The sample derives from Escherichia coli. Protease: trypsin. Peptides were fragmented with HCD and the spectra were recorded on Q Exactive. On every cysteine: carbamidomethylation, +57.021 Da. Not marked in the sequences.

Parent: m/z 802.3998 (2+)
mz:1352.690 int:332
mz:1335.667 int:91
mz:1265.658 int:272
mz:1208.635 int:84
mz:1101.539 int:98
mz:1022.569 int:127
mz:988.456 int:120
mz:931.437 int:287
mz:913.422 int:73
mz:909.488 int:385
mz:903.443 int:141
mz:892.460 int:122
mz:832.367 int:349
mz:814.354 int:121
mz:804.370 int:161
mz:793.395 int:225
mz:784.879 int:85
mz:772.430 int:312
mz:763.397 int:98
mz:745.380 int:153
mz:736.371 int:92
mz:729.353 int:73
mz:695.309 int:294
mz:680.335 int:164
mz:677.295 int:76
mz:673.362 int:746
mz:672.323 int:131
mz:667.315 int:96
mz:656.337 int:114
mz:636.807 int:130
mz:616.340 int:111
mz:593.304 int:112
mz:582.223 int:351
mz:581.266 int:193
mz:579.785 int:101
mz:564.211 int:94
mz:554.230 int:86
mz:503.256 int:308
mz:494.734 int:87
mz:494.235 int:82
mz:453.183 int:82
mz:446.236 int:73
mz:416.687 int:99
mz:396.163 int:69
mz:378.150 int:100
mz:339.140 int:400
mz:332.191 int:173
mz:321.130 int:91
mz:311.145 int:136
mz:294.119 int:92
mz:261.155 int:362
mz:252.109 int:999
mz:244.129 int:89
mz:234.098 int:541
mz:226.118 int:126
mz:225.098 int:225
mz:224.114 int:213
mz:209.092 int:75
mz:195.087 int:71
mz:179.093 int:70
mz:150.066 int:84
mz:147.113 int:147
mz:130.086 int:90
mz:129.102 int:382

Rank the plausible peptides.
GGHSGGEIHVGLGNANK
Match confidence: 99%

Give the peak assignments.
129.102 y1-H2O
130.086 y1-NH3
147.113 y1
195.087 GH internal
224.114 a3
225.098 HS internal
234.098 b3-H2O
244.129 y2-NH3
252.109 b3
261.155 y2
311.145 a4
321.130 b4-H2O
332.191 y3
339.140 b4
378.150 b5-H2O
396.163 b5
416.687 b9(2+)
446.236 y4
453.183 b6
494.734 b11(2+)
503.256 y5
554.230 a7
564.211 b7-H2O
579.785 b13(2+)
582.223 b7
616.340 y6
636.807 b14(2+)
656.337 y7-NH3
667.315 a8
672.323 b15(2+)
673.362 y7
677.295 b8-H2O
695.309 b8
729.353 b16(2+)
736.371 y15-H2O(2+)
745.380 y15(2+)
772.430 y8
793.395 prec-H2O(2+)
804.370 a9
814.354 b9-H2O
832.367 b9
892.460 y9-NH3
903.443 a10
909.488 y9
913.422 b10-H2O
931.437 b10
988.456 b11
1022.569 y10
1101.539 b12
1208.635 y12
1265.658 y13
1335.667 y14-NH3
1352.690 y14